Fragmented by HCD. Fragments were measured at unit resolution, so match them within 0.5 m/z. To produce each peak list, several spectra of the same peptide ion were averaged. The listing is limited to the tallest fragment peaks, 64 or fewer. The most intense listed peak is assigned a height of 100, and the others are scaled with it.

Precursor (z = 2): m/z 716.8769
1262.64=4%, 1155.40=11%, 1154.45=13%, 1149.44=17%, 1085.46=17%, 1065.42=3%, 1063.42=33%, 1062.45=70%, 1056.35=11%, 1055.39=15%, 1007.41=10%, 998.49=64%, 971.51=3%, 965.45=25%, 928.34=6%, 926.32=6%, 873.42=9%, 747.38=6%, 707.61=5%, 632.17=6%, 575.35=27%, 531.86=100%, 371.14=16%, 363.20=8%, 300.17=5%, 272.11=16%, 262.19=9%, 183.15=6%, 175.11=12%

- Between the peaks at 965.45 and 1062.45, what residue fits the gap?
  Gap 97.00: proline (P), residue mass 97.05.

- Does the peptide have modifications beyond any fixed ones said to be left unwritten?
  Yes. Modification entry: oxidation on M10.

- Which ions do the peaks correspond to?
  175.11: y1 +R
262.19: y2 +S
363.20: y3 +T
965.45: y9
1062.45: y10 +P
531.86: y10++
1149.44: y11 +S
575.35: y11++
1262.64: y12 +L
632.17: y12++
371.14: b4
1063.42: y10 iso1

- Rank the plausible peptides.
  VALSPGGDLM[Oxidation]LTSR - almost certain

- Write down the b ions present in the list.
  b4.

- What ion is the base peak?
  The m/z 531.86 peak is y10++, meaning the last 10 residues (PGGDLMLTSR), charge 2+.

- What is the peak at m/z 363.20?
  That peak, m/z 363.20, is y3: the last 3 residues (TSR), charge 1+.

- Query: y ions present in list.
  y1, y2, y3, y9, y10, y11 and y12.